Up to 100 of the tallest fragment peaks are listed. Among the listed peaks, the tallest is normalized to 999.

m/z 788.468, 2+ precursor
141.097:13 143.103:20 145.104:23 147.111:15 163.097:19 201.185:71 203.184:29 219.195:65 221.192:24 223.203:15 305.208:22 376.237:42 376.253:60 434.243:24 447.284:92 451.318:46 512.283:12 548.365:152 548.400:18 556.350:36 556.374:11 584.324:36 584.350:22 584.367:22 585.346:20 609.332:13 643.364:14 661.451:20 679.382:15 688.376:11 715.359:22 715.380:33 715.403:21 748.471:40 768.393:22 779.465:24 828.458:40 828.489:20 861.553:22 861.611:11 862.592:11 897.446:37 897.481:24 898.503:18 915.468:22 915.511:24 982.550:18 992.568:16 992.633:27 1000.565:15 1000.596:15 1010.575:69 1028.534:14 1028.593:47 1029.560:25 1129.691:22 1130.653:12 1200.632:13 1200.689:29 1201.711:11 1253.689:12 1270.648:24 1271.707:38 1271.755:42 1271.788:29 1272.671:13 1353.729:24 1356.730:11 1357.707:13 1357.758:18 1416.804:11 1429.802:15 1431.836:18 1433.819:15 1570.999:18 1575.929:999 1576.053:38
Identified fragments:
451.318: y1+ +K[iTRAQ8plex]
548.365: y2+ +P
661.451: y3+ +L
1129.691: y7+
1200.689: y8+ +A
376.253: b1+ +[iTRAQ8plex]-A
447.284: b2+ +A
584.350: b3+ +H
715.380: b4+ +M
828.458: b5+ +L
915.511: b6+ +S
1028.593: b7+ +L
897.481: b6-H2O+
1010.575: b7-H2O+
556.350: a3+
779.465: precursor-H2O++
Shortlist:
* [iTRAQ8plex]-AAHMLSLPK[iTRAQ8plex] | 0.99
PTMs: an iTRAQ 8-plex tag on the N-terminus and an iTRAQ 8-plex tag on K9
Formula: C57[13C]14H122N18[15N]2O17S
Intensity explained: 24%
Backbone bonds with an ion: 8 of 8
Observed mass: 1574.921 Da
Stretches of unproven order: none

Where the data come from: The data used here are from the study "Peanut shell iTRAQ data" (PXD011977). Taxonomy: Arachis hypogaea. Sample conditions: run type: fraction series; material: shell; extract: high-pH reversed-phase peptide fraction; itraq channels: mixed treatment conditions. Proteolysis: trypsin. Note that the instrument was TripleTOF 5600.